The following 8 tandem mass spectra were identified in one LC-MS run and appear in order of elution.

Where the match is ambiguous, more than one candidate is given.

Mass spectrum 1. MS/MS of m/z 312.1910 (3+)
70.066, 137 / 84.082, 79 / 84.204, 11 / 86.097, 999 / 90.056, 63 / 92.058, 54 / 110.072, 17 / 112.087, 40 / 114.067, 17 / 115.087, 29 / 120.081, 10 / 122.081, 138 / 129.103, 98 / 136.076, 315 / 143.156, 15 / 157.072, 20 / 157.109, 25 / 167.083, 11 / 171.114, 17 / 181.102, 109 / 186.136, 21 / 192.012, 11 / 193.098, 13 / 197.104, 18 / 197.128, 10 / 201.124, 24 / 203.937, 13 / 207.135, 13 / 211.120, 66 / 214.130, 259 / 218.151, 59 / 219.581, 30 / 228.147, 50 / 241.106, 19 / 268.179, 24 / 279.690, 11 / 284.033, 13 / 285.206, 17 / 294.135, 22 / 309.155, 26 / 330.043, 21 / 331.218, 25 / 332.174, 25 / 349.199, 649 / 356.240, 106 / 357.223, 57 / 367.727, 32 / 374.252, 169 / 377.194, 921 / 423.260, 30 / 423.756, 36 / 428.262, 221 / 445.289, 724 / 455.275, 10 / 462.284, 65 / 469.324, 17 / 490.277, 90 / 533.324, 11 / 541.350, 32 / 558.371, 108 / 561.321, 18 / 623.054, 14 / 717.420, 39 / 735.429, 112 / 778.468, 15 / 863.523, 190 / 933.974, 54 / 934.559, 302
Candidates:
* RGYLARKA: near certain
Calculated mass: 933.5508 Da; Mass error: +0.4 ppm; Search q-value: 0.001; Residues the ladder does not order: none
Explained peaks: 86.097 (immonium L/I), 377.194 (b3), 445.289 (y4), 349.199 (a3), 136.076 (immonium Y), 934.559 (precursor), 214.130 (b2), 428.262 (y4-NH3), 374.252 (y3), 558.371 (y5), 356.240 (y3-H2O), 490.277 (b4), 84.082 (immonium K-NH3), 462.284 (a4), 90.056 (y1), 218.151 (y2), 357.223 (y3-NH3), 228.147 (internal AR), 112.087 (immonium R-NH3), 717.420 (b6), 541.350 (y5-NH3), 423.260 (b7++), 201.124 (y2-NH3), 186.136 (a2), 197.104 (b2-NH3), 561.321 (b5), 285.206 (internal RK), 469.324 (internal LARK), 778.468 (y7), 279.690 (y5++), 533.324 (a5)

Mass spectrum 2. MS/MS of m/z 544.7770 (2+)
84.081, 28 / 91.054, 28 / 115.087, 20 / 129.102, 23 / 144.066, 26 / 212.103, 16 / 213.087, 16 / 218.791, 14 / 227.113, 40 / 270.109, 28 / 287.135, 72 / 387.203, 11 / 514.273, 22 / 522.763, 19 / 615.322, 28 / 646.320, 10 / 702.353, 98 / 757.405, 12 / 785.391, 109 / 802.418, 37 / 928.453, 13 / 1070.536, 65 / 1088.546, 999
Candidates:
* (+42.01)-TSRSTARPNG: near certain
Calculated mass: 1087.5370 Da; Mass error: +2.2 ppm; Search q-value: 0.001; Residues the ladder does not order: S2-R3, P8-G10
Explained peaks: 1088.546 (precursor), 785.391 (b7-NH3), 702.353 (y7), 287.135 (y3), 802.418 (b7), 615.322 (y6), 270.109 (y3-NH3), 144.066 (b1), 514.273 (y5), 213.087 (b2-H2O), 928.453 (y9-NH3), 387.203 (b3), 646.320 (b6)

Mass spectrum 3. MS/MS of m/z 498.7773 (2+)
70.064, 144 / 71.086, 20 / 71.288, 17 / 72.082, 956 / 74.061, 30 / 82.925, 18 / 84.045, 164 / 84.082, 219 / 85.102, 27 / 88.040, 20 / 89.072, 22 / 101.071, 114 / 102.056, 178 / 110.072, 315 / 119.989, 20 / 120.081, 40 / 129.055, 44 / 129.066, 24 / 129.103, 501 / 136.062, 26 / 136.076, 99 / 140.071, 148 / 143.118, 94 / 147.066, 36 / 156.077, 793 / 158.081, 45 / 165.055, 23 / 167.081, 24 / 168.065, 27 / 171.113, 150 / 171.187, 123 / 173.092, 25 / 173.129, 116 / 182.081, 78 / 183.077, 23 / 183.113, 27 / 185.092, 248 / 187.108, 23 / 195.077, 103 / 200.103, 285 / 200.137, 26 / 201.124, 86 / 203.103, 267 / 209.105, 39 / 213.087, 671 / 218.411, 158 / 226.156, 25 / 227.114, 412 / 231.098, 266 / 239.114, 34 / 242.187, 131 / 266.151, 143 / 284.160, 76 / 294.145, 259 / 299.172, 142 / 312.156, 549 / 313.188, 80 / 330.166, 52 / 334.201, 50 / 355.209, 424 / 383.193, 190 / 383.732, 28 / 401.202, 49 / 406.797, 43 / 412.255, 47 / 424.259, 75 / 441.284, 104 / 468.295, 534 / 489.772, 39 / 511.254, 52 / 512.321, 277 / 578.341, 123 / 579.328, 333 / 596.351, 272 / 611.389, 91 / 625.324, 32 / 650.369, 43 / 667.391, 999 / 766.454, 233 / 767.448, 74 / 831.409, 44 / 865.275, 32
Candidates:
* ETVAQIKAH: near certain
Calculated mass: 995.5400 Da; Mass error: +0.1 ppm; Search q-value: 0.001; Residues the ladder does not order: E1-T2
Explained peaks: 667.391 (y6), 72.082 (immonium V), 156.077 (y1), 213.087 (b2-H2O), 312.156 (b3-H2O), 468.295 (y4), 355.209 (y3), 227.114 (y2), 579.328 (y5-NH3), 110.072 (immonium H), 200.103 (internal AQ), 596.351 (y5), 203.103 (a2), 231.098 (b2), 766.454 (y7), 84.082 (immonium K-NH3), 383.193 (b4-H2O), 102.056 (a1), 84.045 (immonium E-H2O), 171.113 (internal VA), 299.172 (internal VAQ), 242.187 (internal IK), 173.129 (internal TV-CO), 101.071 (immonium Q), 441.284 (internal AQIK), 143.118 (internal VA-CO), 201.124 (internal TV), 313.188 (internal AQI), 511.254 (b5-H2O), 330.166 (b3), 334.201 (y6++), 401.202 (b4), 412.255 (internal VAQI), 650.369 (y6-NH3), 209.105 (y2-H2O), 489.772 (precursor-H2O++), 625.324 (b6-NH3), 74.061 (immonium T), 383.732 (y7++), 183.113 (internal TV-H2O)

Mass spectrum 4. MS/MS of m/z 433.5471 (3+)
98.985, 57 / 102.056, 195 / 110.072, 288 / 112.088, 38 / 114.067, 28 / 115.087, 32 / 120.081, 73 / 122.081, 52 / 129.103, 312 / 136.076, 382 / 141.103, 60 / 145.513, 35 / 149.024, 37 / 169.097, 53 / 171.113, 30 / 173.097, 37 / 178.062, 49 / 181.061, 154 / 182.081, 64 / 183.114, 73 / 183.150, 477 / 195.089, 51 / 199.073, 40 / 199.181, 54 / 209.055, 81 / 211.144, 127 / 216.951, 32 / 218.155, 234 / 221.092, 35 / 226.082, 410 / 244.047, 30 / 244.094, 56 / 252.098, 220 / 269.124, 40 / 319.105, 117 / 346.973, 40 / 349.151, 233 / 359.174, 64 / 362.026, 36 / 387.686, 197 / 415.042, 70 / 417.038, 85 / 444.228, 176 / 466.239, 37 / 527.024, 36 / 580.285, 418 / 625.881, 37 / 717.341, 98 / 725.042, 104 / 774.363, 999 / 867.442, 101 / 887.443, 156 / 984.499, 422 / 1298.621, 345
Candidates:
* ENAPIGHNRQY: near certain
Calculated mass: 1297.6163 Da; Mass error: +2.4 ppm; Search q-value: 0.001; Residues the ladder does not order: E1-N2, R9-Q10
Explained peaks: 774.363 (y6), 183.150 (internal PI-CO), 984.499 (y8), 580.285 (y4), 226.082 (b2-H2O), 136.076 (immonium Y), 1298.621 (precursor), 110.072 (immonium H), 387.686 (y6++), 102.056 (a1), 444.228 (y7++), 887.443 (y7), 211.144 (internal PI), 717.341 (y5), 182.081 (y1), 359.174 (y5++), 141.103 (internal AP-CO), 244.094 (b2), 169.097 (internal AP), 195.089 (internal GH), 112.088 (immonium R-NH3), 466.239 (y3), 171.113 (internal IG)

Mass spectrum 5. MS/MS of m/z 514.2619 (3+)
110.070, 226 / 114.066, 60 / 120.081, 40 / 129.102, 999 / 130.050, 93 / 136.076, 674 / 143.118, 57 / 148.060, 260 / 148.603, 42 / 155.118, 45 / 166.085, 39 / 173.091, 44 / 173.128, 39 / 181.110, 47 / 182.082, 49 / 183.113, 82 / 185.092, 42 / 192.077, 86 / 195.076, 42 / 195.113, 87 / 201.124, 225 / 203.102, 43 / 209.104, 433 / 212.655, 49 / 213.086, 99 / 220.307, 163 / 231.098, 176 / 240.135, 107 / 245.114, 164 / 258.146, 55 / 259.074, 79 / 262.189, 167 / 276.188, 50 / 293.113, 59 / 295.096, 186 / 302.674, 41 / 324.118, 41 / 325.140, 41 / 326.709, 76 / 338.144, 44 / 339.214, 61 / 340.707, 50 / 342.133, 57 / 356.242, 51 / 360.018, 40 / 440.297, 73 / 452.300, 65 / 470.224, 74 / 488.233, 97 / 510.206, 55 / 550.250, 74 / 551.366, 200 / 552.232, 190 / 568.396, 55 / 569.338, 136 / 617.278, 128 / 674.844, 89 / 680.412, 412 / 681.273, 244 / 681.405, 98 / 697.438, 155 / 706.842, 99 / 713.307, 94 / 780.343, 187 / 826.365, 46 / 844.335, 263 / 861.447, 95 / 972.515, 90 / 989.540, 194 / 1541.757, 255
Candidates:
* KARIVEYEKEM(+15.99)E: near certain
Calculated mass: 1539.7603 Da; Mass error: +2.3 ppm; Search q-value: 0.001; Residues the ladder does not order: A2-R3, I4-V5, K9-E10
Explained peaks: 136.076 (immonium Y), 680.412 (b6-NH3), 844.335 (y6), 148.060 (y1), 681.273 (y5), 551.366 (b5-NH3), 989.540 (b8), 552.232 (y4), 780.343 (y6-CH4SO), 295.096 (y2), 231.098 (y2-CH4SO), 697.438 (b6), 617.278 (y5-CH4SO), 706.842 (y11++), 488.233 (y4-CH4SO), 130.050 (y1-H2O), 972.515 (b8-NH3), 674.844 (y11-CH4SO++), 183.113 (b2-NH3), 550.250 (internal EYEK), 440.297 (internal ARIV), 452.300 (b4-NH3), 339.214 (b3-NH3), 568.396 (b5), 356.242 (b3), 340.707 (b6-NH3++), 276.188 (b5-NH3++)

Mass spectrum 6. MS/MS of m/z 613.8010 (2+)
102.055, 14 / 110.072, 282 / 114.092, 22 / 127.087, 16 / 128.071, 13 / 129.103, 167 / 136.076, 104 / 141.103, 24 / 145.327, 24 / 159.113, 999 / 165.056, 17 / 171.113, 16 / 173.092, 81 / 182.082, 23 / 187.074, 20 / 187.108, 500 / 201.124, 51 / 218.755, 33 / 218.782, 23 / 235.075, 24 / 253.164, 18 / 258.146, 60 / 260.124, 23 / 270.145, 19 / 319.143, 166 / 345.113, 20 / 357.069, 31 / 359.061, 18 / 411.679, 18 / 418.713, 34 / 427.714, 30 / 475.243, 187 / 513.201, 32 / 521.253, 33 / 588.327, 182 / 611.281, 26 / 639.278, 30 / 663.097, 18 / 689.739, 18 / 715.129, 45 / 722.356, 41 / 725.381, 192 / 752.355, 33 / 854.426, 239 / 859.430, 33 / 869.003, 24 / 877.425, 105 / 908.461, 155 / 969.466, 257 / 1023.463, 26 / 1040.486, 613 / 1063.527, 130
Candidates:
* SVADEHLRHY: near certain
Calculated mass: 1225.5840 Da; Mass error: +2.8 ppm; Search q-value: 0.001; Residues the ladder does not order: S1-V2
Explained peaks: 159.113 (a2), 1040.486 (y8), 187.108 (b2), 110.072 (immonium H), 969.466 (y7), 854.426 (y6), 725.381 (y5), 475.243 (y3), 588.327 (y4), 319.143 (y2), 908.461 (b8), 136.076 (immonium Y), 258.146 (b3), 418.713 (y6-H2O++), 752.355 (b7), 427.714 (y6++), 639.278 (b6), 611.281 (a6), 1023.463 (y8-NH3), 182.082 (y1), 187.074 (internal AD), 171.113 (internal VA), 102.055 (immonium E)

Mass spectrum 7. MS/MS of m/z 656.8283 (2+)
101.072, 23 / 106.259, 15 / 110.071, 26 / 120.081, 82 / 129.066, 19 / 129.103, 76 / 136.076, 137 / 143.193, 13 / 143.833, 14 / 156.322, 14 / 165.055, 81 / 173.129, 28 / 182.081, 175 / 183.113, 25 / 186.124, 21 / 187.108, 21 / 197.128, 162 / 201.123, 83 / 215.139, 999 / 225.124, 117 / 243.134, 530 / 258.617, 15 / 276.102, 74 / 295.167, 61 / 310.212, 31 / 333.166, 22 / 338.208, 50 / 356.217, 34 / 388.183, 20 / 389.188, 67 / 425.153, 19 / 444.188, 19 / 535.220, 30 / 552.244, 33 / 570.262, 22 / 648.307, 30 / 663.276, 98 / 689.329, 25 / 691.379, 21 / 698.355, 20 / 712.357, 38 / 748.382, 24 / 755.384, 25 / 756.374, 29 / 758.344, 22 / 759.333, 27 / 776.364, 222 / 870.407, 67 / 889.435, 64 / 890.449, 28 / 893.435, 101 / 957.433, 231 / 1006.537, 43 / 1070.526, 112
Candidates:
* EIISDGKM(+15.99)QLY: near certain
Calculated mass: 1311.6381 Da; Mass error: +3.0 ppm; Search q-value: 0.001; Residues the ladder does not order: E1-I2, M8-Q9
Explained peaks: 215.139 (a2), 243.134 (b2), 957.433 (y8), 182.081 (y1), 136.076 (immonium Y), 225.124 (b2-H2O), 1070.526 (y9), 893.435 (y8-CH4SO), 201.123 (internal IS), 276.102 (internal M(+15.99)Q), 870.407 (y7), 389.188 (internal M(+15.99)QL), 295.167 (y2), 338.208 (b3-H2O), 356.217 (b3), 648.307 (precursor-NH3++), 173.129 (internal IS-CO), 755.384 (y6), 183.113 (internal IS-H2O), 101.072 (immonium Q), 570.262 (y4), 691.379 (y6-CH4SO), 186.124 (internal GK), 388.183 (internal SDGK), 698.355 (y5)

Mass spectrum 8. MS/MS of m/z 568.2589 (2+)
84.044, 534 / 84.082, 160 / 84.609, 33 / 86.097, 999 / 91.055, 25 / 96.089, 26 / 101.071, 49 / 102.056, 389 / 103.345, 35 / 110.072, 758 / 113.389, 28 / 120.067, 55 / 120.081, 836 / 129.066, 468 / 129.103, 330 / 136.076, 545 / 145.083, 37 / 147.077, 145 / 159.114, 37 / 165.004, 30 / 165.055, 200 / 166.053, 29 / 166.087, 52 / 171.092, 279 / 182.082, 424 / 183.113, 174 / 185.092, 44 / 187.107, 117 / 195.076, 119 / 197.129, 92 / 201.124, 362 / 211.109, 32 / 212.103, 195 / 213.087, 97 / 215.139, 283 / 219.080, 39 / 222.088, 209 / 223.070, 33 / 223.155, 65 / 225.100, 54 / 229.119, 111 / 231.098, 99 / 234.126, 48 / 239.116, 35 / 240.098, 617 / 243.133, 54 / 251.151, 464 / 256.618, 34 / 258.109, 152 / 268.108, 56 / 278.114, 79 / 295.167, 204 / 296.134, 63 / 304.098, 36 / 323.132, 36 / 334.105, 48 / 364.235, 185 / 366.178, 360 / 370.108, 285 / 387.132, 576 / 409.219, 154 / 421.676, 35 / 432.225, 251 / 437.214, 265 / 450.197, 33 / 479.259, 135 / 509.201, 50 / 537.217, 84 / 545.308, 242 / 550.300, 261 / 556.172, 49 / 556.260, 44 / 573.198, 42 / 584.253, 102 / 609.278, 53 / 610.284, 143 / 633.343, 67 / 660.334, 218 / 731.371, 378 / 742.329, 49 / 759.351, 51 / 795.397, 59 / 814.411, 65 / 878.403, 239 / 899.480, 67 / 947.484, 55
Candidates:
* EQM(+15.99)ADLHLY: near certain
Calculated mass: 1134.5016 Da; Mass error: +1.5 ppm; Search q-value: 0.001; Residues the ladder does not order: E1-Q2
Explained peaks: 86.097 (immonium L/I), 110.072 (immonium H), 240.098 (b2-H2O), 387.132 (b3-H2O), 136.076 (immonium Y), 84.044 (immonium E-H2O), 182.082 (y1), 102.056 (a1), 731.371 (y6), 366.178 (internal DLH), 437.214 (internal ADLH), 432.225 (y3), 545.308 (y4), 878.403 (y7), 660.334 (y5), 295.167 (y2), 364.235 (internal LHL), 258.109 (b2), 479.259 (internal DLHL), 814.411 (y7-CH4SO), 101.071 (immonium Q), 334.105 (internal M(+15.99)AD), 573.198 (b5-H2O)

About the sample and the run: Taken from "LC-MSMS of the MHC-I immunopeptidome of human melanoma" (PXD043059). The sample derives from Homo sapiens. Sample conditions: extract: MHC class I immunoprecipitated peptides. Enzyme: none (no digestion step). Recorded on orbitrap.